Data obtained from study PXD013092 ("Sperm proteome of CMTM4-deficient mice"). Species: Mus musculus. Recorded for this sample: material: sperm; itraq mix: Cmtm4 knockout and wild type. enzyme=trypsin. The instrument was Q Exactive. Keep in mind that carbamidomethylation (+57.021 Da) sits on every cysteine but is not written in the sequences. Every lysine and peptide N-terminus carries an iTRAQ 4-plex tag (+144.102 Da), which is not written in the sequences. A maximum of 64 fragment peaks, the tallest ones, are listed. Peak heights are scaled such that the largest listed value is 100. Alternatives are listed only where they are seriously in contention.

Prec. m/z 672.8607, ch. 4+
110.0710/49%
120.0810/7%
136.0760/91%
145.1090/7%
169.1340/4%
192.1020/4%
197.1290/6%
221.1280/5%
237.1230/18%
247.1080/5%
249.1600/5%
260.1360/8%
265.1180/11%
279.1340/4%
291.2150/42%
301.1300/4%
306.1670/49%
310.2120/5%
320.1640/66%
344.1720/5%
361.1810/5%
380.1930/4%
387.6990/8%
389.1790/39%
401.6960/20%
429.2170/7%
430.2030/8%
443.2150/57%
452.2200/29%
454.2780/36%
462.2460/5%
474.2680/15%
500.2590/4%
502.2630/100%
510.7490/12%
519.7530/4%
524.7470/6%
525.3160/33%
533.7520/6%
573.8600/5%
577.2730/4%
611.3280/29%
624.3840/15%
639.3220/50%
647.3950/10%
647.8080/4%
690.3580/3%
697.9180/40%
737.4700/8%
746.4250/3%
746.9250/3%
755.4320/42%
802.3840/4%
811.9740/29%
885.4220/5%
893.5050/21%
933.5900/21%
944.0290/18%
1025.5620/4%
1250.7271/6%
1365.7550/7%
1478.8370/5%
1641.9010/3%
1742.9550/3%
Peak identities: 291.2150 (y1+ +K); 454.2780 (y2+ +Y); 525.3160 (y3+ +A); 624.3840 (y4+ +V); 737.4700 (y5+ +I); 933.5900 (y7+ +PV); 573.8600 (y9++ +GR); 647.3950 (y10++ +F); 697.9180 (y11++ +T); 755.4320 (y12++ +D); 811.9740 (y13++ +L); 893.5050 (y14++ +Y); 944.0290 (y15++ +T); 1025.5620 (y16++ +Y); 260.1360 (b1+ +D); 389.1790 (b2+ +E); 502.2630 (b3+ +L); 639.3220 (b4+ +H); 320.1640 (b4++); 802.3840 (b5+ +Y); 401.6960 (b5++); 452.2200 (b6++ +T); 533.7520 (b7++ +Y); 647.8080 (b9++ +LD); 746.4250 (y12-H2O++); 746.9250 (y12-NH3++); 885.4220 (b6-H2O+); 443.2150 (b6-H2O++); 524.7470 (b7-H2O++); 361.1810 (a2+); 474.2680 (a3+); 611.3280 (a4+); 169.1340 (internal PV-CO); 197.1290 (internal PV); 237.1230 (internal YT-CO); 247.1080 (internal YT-H2O); 265.1180 (internal YT); 301.1300 (internal HY); 310.2120 (internal PVI); 380.1930 (internal ELH); 462.2460 (internal TFGR); 110.0710 (immonium H); 120.0810 (immonium F); 136.0760 (immonium Y); 145.1090 (intact tag)
Matches: {"DELHYTYLDTFGRPVIVAYK": "99%"}
Matched intensity: 87% | Observed mass: 2687.414 Da | Termini: one end was not made by the enzyme | Order taken from the database: G12-R13, P14-V15